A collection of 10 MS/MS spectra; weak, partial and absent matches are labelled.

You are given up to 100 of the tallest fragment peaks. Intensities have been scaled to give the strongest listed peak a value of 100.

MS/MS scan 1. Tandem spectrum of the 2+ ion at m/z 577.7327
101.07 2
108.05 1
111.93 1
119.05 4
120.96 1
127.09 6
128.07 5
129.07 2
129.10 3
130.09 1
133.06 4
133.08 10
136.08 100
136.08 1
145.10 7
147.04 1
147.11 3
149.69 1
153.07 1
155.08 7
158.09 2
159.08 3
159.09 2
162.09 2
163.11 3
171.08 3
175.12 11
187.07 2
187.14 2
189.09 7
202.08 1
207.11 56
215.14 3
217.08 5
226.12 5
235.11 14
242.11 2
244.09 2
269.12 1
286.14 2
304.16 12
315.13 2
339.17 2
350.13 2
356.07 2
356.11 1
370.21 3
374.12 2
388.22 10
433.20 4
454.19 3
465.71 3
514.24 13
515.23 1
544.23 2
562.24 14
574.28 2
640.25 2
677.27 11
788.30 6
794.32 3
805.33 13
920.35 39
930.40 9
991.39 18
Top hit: unknown
Precursor neutral mass: 1153.451 Da

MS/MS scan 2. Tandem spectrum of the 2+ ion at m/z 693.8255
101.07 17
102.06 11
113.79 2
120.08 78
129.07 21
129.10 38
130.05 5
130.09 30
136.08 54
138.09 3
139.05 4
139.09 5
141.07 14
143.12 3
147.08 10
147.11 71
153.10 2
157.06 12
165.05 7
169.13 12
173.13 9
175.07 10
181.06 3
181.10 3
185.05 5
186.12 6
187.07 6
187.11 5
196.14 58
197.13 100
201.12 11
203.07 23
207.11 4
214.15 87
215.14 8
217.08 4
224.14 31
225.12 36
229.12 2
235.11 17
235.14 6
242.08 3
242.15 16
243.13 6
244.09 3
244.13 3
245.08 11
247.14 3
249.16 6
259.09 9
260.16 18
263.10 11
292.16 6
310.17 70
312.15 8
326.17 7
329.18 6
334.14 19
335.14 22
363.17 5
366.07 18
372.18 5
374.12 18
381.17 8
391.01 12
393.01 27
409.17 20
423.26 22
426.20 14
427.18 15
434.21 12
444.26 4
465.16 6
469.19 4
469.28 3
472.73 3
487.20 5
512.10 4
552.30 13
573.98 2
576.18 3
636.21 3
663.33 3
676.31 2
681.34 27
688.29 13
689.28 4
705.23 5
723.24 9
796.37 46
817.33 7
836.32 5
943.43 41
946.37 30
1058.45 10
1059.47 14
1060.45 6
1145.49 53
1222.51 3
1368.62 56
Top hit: QLSDFDEELYK (confidence 99%)
Elemental formula: C62H91N13O23; Precursor error: +1.0 ppm; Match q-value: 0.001; Protein: serine--tRNA ligase (DASC09_045240, A0AAV5QRX1); Precursor neutral mass: 1385.636 Da; Residues whose order the peaks leave open: Q1-L2
Labelled peaks:
mz,ion
147.11,y1
310.17,y2
423.26,y3
552.30,y4
681.34,y5
796.37,y6
943.43,y7
1058.45,y8
1145.49,y9
242.15,b2
329.18,b3
129.10,y1-18
130.09,y1-17
292.16,y2-18
663.33,y5-18
224.14,b2-18
225.12,b2-17
312.15,b3-17
426.20,b4-18
427.18,b4-17
688.29,b6-18
689.28,b6-17
817.33,b7-18
946.37,b8-18
1059.47,b9-18
1060.45,b9-17
1222.51,b10-18
101.07,a1
214.15,a2
173.13,internal-LS-28
175.07,internal-SD-28
185.05,internal-SD-18
201.12,internal-LS
203.07,internal-SD
215.14,internal-EL-28
217.08,internal-DE-28
235.11,internal-DF-28
243.13,internal-EL
245.08,internal-DE
263.10,internal-DF
372.18,internal-EEL
374.12,internal-DEE
465.16,internal-SDFD
487.20,internal-DEEL
102.06,imm. E
120.08,imm. F
136.08,imm. Y

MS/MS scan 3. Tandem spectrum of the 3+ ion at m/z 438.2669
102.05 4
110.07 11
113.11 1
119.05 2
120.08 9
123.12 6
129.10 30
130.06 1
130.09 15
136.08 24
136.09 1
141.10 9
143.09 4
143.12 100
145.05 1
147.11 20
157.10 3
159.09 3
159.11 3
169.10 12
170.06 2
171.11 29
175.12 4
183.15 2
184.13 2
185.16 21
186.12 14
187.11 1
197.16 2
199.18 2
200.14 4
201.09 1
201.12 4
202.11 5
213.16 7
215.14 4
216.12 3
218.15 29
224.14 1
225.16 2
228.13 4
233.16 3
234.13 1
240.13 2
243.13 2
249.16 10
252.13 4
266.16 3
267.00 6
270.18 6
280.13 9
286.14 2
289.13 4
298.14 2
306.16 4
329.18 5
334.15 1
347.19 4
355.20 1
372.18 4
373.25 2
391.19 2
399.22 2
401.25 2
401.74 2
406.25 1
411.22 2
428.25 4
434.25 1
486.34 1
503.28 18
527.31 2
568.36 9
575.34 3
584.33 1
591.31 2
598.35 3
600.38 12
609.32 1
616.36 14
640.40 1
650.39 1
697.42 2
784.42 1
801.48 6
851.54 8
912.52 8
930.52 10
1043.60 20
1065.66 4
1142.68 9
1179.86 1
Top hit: GIVLEK[Carbamidomethyl]IGVEAK (confidence 90%)
Elemental formula: C59H105N15O18; Precursor error: +2.0 ppm; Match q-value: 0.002; Protein: Ribosomal 40S subunit protein S23A (DASC09_032560, A0AAV5QMS8); Precursor neutral mass: 1311.779 Da; Residues whose order the peaks leave open: G1-I2, G8-V9
Labelled peaks:
mz,ion
147.11,y1
218.15,y2
347.19,y3
503.28,y5
616.36,y6
801.48,y7
401.25,y7^2
930.52,y8
1043.60,y9
1142.68,y10
171.11,b2
270.18,b3
697.42,b6
129.10,y1-18
130.09,y1-17
200.14,y2-18
201.12,y2-17
329.18,y3-18
428.25,y4-18
598.35,y6-18
912.52,y8-18
143.12,a2
157.10,internal-GV
185.16,internal-IV-28
201.09,internal-EA
213.16,internal-IV
215.14,internal-LE-28
243.13,internal-LE
286.14,internal-GVE
399.22,internal-IGVE
102.05,imm. E

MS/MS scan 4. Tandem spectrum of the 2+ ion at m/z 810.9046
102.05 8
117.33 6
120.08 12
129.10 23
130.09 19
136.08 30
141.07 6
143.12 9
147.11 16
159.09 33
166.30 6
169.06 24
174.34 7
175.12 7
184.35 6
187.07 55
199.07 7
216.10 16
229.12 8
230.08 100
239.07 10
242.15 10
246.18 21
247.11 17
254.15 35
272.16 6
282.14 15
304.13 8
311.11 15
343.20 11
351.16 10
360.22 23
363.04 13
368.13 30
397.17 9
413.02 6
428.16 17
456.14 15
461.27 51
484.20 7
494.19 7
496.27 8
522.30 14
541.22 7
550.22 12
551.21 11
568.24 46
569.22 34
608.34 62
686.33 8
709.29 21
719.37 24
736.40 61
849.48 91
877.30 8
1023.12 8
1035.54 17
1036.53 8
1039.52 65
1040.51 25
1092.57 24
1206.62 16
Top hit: Q[Deamidated]GIDNGWIQFTNVK (confidence 90%)
Elemental formula: C73H109N19O23; Precursor error: +0.2 ppm; Protein: Acyl-coenzyme A oxidase (DASC09_020570, A0AAV5QJJ7); Precursor neutral mass: 1619.795 Da; Residues whose order the peaks leave open: Q1-G2, I3-D4
Labelled peaks:
mz,ion
147.11,y1
246.18,y2
360.22,y3
461.27,y4
608.34,y5
736.40,y6
849.48,y7
1035.54,y8
1092.57,y9
1206.62,y10
187.07,b2
129.10,y1-18
130.09,y1-17
343.20,y3-17
719.37,y6-17
169.06,b2-18
282.14,b3-18
397.17,b4-18
568.24,b6-18
569.22,b6-17
102.05,a1
272.16,a3
216.10,internal-TN
229.12,internal-ID
242.15,internal-IQ
120.08,imm. F
159.09,imm. W

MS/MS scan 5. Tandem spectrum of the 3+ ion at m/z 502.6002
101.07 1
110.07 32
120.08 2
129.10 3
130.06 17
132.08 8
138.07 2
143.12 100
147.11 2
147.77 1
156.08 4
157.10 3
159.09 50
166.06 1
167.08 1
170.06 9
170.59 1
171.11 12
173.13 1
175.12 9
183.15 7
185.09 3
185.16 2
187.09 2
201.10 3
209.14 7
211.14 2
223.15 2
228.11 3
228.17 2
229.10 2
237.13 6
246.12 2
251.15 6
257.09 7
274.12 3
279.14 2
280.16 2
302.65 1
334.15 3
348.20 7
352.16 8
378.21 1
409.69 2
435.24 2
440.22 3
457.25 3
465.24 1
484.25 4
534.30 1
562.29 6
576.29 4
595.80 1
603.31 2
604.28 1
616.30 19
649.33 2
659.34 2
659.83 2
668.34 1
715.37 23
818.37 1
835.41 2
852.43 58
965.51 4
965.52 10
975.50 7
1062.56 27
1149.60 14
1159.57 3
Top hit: unknown
Precursor neutral mass: 1504.779 Da

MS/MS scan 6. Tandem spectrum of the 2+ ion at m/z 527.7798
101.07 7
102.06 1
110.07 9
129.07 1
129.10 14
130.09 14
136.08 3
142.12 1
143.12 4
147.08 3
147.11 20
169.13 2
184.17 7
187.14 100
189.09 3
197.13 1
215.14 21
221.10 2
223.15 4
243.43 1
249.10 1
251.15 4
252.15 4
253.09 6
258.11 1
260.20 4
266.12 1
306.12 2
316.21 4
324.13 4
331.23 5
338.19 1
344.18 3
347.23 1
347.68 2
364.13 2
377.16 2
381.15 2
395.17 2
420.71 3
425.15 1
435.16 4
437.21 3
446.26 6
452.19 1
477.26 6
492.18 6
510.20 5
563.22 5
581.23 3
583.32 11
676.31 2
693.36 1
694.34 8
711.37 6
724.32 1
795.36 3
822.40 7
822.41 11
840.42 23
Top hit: TLEQHDALK (confidence 99%)
Elemental formula: C45H75N13O16; Precursor error: -0.4 ppm; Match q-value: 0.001; Protein: ATP synthase subunit alpha (DASC09_000490, A0AAV5QDC8); Precursor neutral mass: 1053.545 Da; Residues whose order the peaks leave open: none
Labelled peaks:
mz,ion
147.11,y1
260.20,y2
331.23,y3
446.26,y4
583.32,y5
711.37,y6
840.42,y7
420.71,y7^2
477.26,y8^2
215.14,b2
344.18,b3
724.32,b6
795.36,b7
129.10,y1-18
130.09,y1-17
693.36,y6-18
694.34,y6-17
347.68,y6-17^2
822.41,y7-18
197.13,b2-18
187.14,a2
253.09,internal-HD
258.11,internal-EQ
266.12,internal-QH
324.13,internal-HDA
377.16,internal-EQH-18
381.15,internal-QHD
395.17,internal-EQH
437.21,internal-HDAL
452.19,internal-QHDA
510.20,internal-EQHD
101.07,imm. Q
102.06,imm. E
110.07,imm. H

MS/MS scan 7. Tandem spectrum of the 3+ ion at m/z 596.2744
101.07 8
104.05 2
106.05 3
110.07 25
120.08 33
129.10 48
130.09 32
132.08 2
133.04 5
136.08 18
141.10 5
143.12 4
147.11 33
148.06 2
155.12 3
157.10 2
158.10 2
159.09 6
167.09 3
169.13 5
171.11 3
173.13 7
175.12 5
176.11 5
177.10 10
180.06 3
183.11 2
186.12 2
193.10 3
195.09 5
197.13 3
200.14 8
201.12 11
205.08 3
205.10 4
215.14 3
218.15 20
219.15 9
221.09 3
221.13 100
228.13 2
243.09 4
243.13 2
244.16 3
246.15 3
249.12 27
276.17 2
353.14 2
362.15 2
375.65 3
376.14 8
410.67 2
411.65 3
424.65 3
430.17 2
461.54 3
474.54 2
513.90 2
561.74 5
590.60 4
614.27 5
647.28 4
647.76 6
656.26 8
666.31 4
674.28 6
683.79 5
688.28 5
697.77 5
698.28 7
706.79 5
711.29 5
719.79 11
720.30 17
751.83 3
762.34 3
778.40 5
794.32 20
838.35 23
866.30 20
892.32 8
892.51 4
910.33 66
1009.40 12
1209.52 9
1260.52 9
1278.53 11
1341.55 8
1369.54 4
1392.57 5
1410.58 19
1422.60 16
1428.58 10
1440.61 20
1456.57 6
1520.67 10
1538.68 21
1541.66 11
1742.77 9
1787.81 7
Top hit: TFVGHTNDVLSC[Carbamidomethyl]SIAK and a calcium ion in place of two protons (+37.947 Da), position not fixed by the fragments (confidence 90%)
Protein: Small ribosomal subunit protein RACK1 (DASC09_035280, A0AAV5QN41); Precursor neutral mass: 1785.801 Da
Labelled peaks:
mz,ion
147.11,y1
218.15,y2
778.40,y7
720.30,y13^2
1538.68,y14
249.12,b2
910.33,b8
1009.40,b9
561.74,b10^2
1209.52,b11
1369.54,b12
1456.57,b13
129.10,y1-18
130.09,y1-17
200.14,y2-18
201.12,y2-17
614.27,y11-18^2
1422.60,y13-17
711.29,y13-18^2
1520.67,y14-18
892.32,b8-18
719.79,b13-18^2
221.13,a2
1341.55,a12
1428.58,a13
590.60,precursor-17^3
157.10,internal-VG
167.09,internal-GH-28
195.09,internal-GH
110.07,imm. H
120.08,imm. F
133.04,imm. C(cam)

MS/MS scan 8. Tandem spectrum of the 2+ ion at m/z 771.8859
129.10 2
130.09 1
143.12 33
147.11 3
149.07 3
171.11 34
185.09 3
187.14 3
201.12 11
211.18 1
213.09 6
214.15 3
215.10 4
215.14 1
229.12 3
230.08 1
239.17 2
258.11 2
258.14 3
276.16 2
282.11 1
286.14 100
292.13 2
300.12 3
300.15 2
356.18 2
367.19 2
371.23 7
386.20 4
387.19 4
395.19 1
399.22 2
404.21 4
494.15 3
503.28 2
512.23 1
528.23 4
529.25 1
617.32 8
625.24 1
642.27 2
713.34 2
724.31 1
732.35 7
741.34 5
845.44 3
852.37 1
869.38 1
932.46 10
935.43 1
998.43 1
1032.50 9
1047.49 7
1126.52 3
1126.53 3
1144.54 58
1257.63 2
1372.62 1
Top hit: AVDLPDSLDNVQEK (confidence 99%)
Elemental formula: C65H107N17O26; Precursor error: -0.0 ppm; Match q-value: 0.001; Protein: GTP-binding protein RHO1 (DASC09_037070, A0AAV5QPD0); Precursor neutral mass: 1541.757 Da; Residues whose order the peaks leave open: A1-V2
Labelled peaks:
mz,ion
147.11,y1
276.16,y2
404.21,y3
503.28,y4
617.32,y5
732.35,y6
845.44,y7
932.46,y8
1047.49,y9
1144.54,y10
1257.63,y11
171.11,b2
286.14,b3
399.22,b4
129.10,y1-18
130.09,y1-17
386.20,y3-18
387.19,y3-17
1126.53,y10-18
143.12,a2
258.14,a3
371.23,a4
185.09,internal-PD-28
201.12,internal-SL
213.09,internal-PD
215.10,internal-VD
229.12,internal-DL
230.08,internal-DN
258.11,internal-QE
282.11,internal-PDS-18
300.12,internal-PDS
528.23,internal-PDSLD
642.27,internal-PDSLDN

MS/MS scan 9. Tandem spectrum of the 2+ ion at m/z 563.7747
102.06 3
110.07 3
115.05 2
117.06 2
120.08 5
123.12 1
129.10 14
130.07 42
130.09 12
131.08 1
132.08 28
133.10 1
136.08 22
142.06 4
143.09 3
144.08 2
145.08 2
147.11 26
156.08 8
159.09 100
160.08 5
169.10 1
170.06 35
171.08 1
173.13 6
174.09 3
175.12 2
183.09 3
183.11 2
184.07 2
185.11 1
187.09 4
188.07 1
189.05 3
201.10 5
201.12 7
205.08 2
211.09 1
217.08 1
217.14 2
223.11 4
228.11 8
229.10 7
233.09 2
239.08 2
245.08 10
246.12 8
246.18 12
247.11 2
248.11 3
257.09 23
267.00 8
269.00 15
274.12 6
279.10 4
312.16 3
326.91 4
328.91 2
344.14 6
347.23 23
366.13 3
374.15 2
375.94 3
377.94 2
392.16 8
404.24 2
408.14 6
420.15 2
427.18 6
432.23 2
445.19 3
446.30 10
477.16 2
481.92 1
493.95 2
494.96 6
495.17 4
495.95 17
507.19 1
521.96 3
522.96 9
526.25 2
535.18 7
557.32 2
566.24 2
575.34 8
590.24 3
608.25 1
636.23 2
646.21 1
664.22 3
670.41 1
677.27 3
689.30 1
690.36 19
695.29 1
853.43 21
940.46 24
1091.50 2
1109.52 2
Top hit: no peptide assigned
Precursor neutral mass: 1125.535 Da

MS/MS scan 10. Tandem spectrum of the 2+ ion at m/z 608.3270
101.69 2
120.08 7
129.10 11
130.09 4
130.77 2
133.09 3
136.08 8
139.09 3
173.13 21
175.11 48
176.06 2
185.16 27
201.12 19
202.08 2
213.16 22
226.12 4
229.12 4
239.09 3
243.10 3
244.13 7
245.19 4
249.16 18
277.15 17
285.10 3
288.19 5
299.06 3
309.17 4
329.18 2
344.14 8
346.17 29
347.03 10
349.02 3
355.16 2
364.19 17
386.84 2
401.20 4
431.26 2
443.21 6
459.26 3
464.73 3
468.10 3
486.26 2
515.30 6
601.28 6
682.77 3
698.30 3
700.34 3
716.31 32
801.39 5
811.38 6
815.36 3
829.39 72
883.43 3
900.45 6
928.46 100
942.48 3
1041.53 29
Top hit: KDEIDDIVLVG (confidence 99%)
Elemental formula: C53H90N12O20; Precursor error: +0.0 ppm; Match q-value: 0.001; Protein: Endoplasmic reticulum chaperone BIP (DASC09_044940, A0AAV5QRU0); Precursor neutral mass: 1214.639 Da; Residues whose order the peaks leave open: K1-D2, E3-D5, V10-G11
Labelled peaks:
mz,ion
175.11,y2
288.19,y3
244.13,b2
601.28,b5
716.31,b6
829.39,b7
928.46,b8
464.73,b8^2
1041.53,b9
226.12,b2-18
355.16,b3-18
698.30,b6-18
811.38,b7-18
801.39,a7
185.16,internal-IV-28
201.12,internal-ID-28
213.16,internal-IV
229.12,internal-ID
344.14,internal-IDD
443.21,internal-DDIV

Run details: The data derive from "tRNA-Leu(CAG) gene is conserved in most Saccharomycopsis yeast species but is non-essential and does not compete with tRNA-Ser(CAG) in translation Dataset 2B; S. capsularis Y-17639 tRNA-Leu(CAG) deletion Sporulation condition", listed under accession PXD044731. Organism: Saccharomycopsis capsularis. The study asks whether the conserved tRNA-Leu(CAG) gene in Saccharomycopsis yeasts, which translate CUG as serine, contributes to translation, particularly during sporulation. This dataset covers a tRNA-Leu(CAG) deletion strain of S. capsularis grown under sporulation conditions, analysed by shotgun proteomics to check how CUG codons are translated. The digesting enzyme was trypsin. The mass spectrometer used for acquisition was Q Exactive. Fragment m/z values are singly charged equivalents where a charge could be assigned, and as recorded otherwise.